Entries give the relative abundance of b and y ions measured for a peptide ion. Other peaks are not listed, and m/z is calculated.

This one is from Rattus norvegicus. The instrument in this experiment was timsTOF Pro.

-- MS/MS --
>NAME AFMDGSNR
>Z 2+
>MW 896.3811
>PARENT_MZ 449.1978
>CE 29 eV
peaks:
- 219.113=19 = b2
- 376.194=9 = y3
- 433.215=51 = y4
- 548.242=81 = y5
- 679.283=100 = y6
- 826.351=12 = y7

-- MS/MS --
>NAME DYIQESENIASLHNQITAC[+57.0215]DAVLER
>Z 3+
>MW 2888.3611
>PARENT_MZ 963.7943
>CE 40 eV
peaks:
- 392.182=32 = b3
- 516.314=56 = y4
- 520.240=35 = b4
- 587.351=19 = y5
- 649.283=54 = b5
- 702.378=24 = y6
- 862.409=21 = y7
- 863.931=49 = y15^2
- 865.357=46 = b7
- 899.449=63 = y16^2
- 933.446=30 = y8
- 979.400=7 = b8
- 1013.013=95 = y18^2
- 1034.494=29 = y9
- 1077.534=34 = y19^2
- 1121.050=100 = y20^2
- 1147.578=15 = y10
- 1163.521=28 = b10
- 1185.571=13 = y21^2
- 1249.601=58 = y22^2
- 1306.143=45 = y23^2

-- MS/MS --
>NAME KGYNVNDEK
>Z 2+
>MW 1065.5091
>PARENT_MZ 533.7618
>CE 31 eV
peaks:
- 276.155=75 = y2
- 349.187=46 = b3
- 391.182=59 = y3
- 505.225=51 = y4
- 562.298=100 = b5
- 604.294=73 = y5
- 718.337=41 = y6
- 791.368=41 = b7
- 881.400=63 = y7
- 920.411=17 = b8
- 938.421=57 = y8

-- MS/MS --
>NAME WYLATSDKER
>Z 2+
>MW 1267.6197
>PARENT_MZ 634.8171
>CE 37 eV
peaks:
- 304.162=37 = y2
- 350.150=50 = b2
- 432.257=16 = y3
- 463.234=35 = b3
- 534.271=27 = b4
- 547.283=42 = y4
- 634.315=28 = y5
- 635.319=28 = b5
- 735.363=90 = y6
- 806.400=71 = y7
- 919.484=100 = y8
- 1082.548=36 = y9